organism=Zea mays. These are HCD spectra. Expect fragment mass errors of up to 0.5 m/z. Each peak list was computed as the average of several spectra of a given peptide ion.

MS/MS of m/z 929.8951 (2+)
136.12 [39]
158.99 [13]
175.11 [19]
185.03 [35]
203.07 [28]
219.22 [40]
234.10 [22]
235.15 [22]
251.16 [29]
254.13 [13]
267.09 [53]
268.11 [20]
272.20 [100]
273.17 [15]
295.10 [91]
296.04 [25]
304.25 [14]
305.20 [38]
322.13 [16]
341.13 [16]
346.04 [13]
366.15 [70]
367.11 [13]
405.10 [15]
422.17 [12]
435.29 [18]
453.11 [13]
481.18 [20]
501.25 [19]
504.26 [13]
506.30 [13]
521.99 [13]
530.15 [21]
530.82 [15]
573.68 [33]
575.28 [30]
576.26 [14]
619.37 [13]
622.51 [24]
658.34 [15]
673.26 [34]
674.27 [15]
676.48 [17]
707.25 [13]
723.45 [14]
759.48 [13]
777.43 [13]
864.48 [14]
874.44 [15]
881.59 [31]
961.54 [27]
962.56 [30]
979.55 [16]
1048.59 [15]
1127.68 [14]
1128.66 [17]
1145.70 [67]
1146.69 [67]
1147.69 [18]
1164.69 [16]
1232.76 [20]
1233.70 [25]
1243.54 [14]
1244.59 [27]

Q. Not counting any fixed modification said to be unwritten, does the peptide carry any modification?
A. Yes. The peptide carries the following: phosphorylation on S14.

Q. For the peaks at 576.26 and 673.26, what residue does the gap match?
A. Spacing 97.00 -> proline (P), residue mass 97.05.

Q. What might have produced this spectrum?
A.
  YMAYSPSPSTTPHS(+79.97)PR (prob. 99%)

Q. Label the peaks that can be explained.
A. y1 at 175.11 | y2-H2O at 254.13 | a2 at 267.09 | y2 at 272.20 | b2 at 295.10 | y3-H3PO4 at 341.13 | b3 at 366.15 | b3 13C at 367.11 | y3-NH3 at 422.17 | a4 at 501.25 | y9 2+ at 530.15 | y10 2+ or y11-H3PO4 2+ at 573.68 | y5-H3PO4 at 575.28 | y4 at 576.26 | y11 2+ at 622.51 | y5 at 673.26 | y5 13C at 674.27 | y7-H3PO4 at 777.43 | y8-H3PO4 at 864.48 | y9-H3PO4 at 961.54 | y8 at 962.56 | y10-H3PO4 at 1048.59 | y11-H3PO4 at 1145.70 | y10 at 1146.69 | y10 13C at 1147.69 | y11 at 1243.54

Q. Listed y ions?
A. y1, y2, y4, y5, y8, y9, y10 and y11.

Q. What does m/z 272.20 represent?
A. The identity of the m/z 272.20 peak is y2: the last 2 residues (PR), charge 1+.

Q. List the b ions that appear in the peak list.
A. b2 and b3.